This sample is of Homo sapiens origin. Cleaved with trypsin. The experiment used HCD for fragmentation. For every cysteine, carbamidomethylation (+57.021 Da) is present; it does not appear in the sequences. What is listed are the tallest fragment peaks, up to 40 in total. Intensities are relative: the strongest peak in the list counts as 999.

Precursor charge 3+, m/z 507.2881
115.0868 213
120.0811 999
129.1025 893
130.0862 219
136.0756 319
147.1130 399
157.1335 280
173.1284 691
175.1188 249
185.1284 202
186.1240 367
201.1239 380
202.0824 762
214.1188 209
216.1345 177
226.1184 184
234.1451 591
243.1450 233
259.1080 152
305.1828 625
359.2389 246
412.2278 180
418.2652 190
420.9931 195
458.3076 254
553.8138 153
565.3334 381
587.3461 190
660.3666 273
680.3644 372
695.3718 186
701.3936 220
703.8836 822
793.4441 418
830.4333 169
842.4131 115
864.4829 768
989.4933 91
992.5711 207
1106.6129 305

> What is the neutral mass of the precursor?
First m/z − 1.00728, then × 3: 1518.842 Da.

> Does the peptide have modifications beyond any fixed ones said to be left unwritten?
Nope.

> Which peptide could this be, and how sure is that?
ISNVNKALDFIASK [0.99]

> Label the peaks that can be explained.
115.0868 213 ?
120.0811 999 imm(F)
129.1025 893 y(1)-H2O
130.0862 219 y(1)-NH3
136.0756 319 ?
147.1130 399 y(1)
157.1335 280 internal-AL-CO
173.1284 691 a(2)
175.1188 249 ?
185.1284 202 internal-AL
186.1240 367 internal-NV-CO
201.1239 380 b(2)
202.0824 762 internal-SN
214.1188 209 internal-NV
216.1345 177 y(2)-H2O
226.1184 184 ?
234.1451 591 y(2)
243.1450 233 internal-NK
259.1080 152 ?
305.1828 625 y(3)
359.2389 246 ?
412.2278 180 ?
418.2652 190 y(4)
420.9931 195 ?
458.3076 254 ?
553.8138 153 y(10)++
565.3334 381 y(5)
587.3461 190 ?
660.3666 273 y(12)++
680.3644 372 y(6)
695.3718 186 y(13)-NH3++
701.3936 220 ?
703.8836 822 y(13)++
793.4441 418 y(7)
830.4333 169 ?
842.4131 115 ?
864.4829 768 y(8)
989.4933 91 ?
992.5711 207 y(9)
1106.6129 305 y(10)